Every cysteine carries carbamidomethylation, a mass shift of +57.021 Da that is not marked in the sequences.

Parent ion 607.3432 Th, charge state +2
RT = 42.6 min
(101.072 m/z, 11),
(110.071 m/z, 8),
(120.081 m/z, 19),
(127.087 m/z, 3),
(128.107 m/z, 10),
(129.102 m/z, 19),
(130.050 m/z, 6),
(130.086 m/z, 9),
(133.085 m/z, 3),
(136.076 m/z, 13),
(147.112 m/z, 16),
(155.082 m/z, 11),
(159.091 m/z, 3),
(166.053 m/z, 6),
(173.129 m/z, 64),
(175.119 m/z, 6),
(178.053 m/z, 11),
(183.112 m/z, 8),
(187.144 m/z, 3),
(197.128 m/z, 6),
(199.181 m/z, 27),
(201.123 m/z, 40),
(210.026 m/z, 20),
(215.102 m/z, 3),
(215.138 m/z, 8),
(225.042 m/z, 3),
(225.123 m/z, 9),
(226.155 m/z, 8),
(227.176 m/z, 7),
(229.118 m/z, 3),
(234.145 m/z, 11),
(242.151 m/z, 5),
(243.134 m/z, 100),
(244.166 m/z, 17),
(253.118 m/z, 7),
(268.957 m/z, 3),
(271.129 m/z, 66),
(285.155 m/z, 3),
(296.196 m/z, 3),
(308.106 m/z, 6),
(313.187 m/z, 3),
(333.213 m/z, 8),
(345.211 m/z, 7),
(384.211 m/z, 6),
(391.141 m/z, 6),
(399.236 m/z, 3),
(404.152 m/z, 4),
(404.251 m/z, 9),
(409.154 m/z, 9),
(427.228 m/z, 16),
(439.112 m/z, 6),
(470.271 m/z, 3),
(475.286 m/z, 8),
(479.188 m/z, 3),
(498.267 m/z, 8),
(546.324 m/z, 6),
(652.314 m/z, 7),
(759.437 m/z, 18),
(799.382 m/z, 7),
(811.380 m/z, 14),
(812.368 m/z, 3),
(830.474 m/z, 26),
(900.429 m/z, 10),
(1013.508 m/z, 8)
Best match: (ac)-DLLAGGVAAAVSK
Chance of being right: 0.99
Alternatives: none
PTMs: acetylation on the N-terminus
Chemical formula: C53H92N14O18
Precursor error: +0.4 ppm
Share of listed intensity explained: 42%
Bond coverage: 9 of 12
Protein match: ADP/ATP translocase 4 (SLC25A31, Q9H0C2)
Protein positions: 23-35
Organism: Homo sapiens
Precursor neutral mass: 1212.672 Da
Order not shown by the fragments: D1-L2, G5-V7
What each peak is:
(101.072 m/z, 11) <?>,
(110.071 m/z, 8) <?>,
(120.081 m/z, 19) <?>,
(127.087 m/z, 3) <?>,
(128.107 m/z, 10) <?>,
(129.102 m/z, 19) <y1-H2O+>,
(130.050 m/z, 6) <a1+>,
(130.086 m/z, 9) <y1-NH3+>,
(133.085 m/z, 3) <?>,
(136.076 m/z, 13) <?>,
(147.112 m/z, 16) <y1+>,
(155.082 m/z, 11) <?>,
(159.091 m/z, 3) <?>,
(166.053 m/z, 6) <?>,
(173.129 m/z, 64) <?>,
(175.119 m/z, 6) <?>,
(178.053 m/z, 11) <?>,
(183.112 m/z, 8) <?>,
(187.144 m/z, 3) <?>,
(197.128 m/z, 6) <?>,
(199.181 m/z, 27) <?>,
(201.123 m/z, 40) <?>,
(210.026 m/z, 20) <?>,
(215.102 m/z, 3) <?>,
(215.138 m/z, 8) <?>,
(225.042 m/z, 3) <?>,
(225.123 m/z, 9) <?>,
(226.155 m/z, 8) <?>,
(227.176 m/z, 7) <?>,
(229.118 m/z, 3) <?>,
(234.145 m/z, 11) <y2+>,
(242.151 m/z, 5) <internal-LAG>,
(243.134 m/z, 100) <a2+>,
(244.166 m/z, 17) <?>,
(253.118 m/z, 7) <b2-H2O+>,
(268.957 m/z, 3) <?>,
(271.129 m/z, 66) <b2+>,
(285.155 m/z, 3) <internal-AGGV>,
(296.196 m/z, 3) <?>,
(308.106 m/z, 6) <?>,
(313.187 m/z, 3) <internal-VAAA>,
(333.213 m/z, 8) <y3+>,
(345.211 m/z, 7) <?>,
(384.211 m/z, 6) <b3+>,
(391.141 m/z, 6) <?>,
(399.236 m/z, 3) <?>,
(404.152 m/z, 4) <?>,
(404.251 m/z, 9) <y4+>,
(409.154 m/z, 9) <?>,
(427.228 m/z, 16) <?>,
(439.112 m/z, 6) <?>,
(470.271 m/z, 3) <?>,
(475.286 m/z, 8) <y5+>,
(479.188 m/z, 3) <?>,
(498.267 m/z, 8) <?>,
(546.324 m/z, 6) <y6+>,
(652.314 m/z, 7) <?>,
(759.437 m/z, 18) <y9+>,
(799.382 m/z, 7) <?>,
(811.380 m/z, 14) <?>,
(812.368 m/z, 3) <?>,
(830.474 m/z, 26) <y10+>,
(900.429 m/z, 10) <?>,
(1013.508 m/z, 8) <?>
Likely co-fragmented peptide: TVITFCFTPK [z=2] - 201.12 b2+, 244.17 y2+, 345.21 y3+, 652.31 y5+, 799.38 y6+, 900.43 y7+, 1013.51 y8+

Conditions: Species sampled: Homo sapiens. The sample: material: ejaculated spermatozoa. Digested with trypsin. Fragmentation: HCD.